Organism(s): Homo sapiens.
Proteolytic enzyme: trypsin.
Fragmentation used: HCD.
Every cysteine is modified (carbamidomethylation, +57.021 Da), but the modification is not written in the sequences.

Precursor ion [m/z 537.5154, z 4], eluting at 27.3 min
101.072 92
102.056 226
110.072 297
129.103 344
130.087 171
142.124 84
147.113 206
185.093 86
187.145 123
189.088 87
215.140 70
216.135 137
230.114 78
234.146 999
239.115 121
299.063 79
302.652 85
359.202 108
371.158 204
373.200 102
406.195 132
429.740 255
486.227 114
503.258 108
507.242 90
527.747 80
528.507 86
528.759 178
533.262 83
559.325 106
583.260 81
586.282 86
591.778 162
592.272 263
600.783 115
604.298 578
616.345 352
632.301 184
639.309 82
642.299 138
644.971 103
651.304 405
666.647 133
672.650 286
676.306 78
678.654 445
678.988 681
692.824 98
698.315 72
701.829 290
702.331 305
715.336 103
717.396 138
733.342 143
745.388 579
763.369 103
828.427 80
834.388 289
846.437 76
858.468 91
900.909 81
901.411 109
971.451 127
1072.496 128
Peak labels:
147.113	y1
234.146	y2
406.195	y4
507.242	y5
604.298	y6
302.652	y6²⁺
733.342	y7
834.388	y8
971.451	y9
486.227	y9²⁺
1072.496	y10
600.783	y11²⁺
651.304	y12²⁺
701.829	y13²⁺
644.971	y18³⁺
678.654	y19³⁺
215.140	b2
559.325	b5
616.345	b6
745.388	b7
373.200	b7²⁺
846.437	b8
129.103	y1-H2O
130.087	y1-NH3
216.135	y2-H2O
586.282	y6-H2O
715.336	y7-H2O
527.747	y10-H2O²⁺
591.778	y11-H2O²⁺
592.272	y11-NH3²⁺
642.299	y12-H2O²⁺
692.824	y13-H2O²⁺
828.427	b8-H2O
763.369	b14-H2O²⁺
187.145	a2
717.396	a7
533.262	precursor-NH3⁴⁺
189.088	internal TS
230.114	internal TQ
239.115	internal TH
371.158	internal PTGD
101.072	immonium Q
102.056	immonium E
110.072	immonium H
678.988	y19³⁺+i
702.331	y13²⁺+i
First choice: LTRTSGETTQTHTEPTGDSK [secure, 99%]
Modified residues: none | Elemental formula: C86H143N27O37 | Calculated monoisotopic mass: 2146.0138 Da | Share of listed intensity explained: 82% | Bonds covered: 16 of 19 | Species: Homo sapiens | Order taken from the database: R3-S5, G17-D18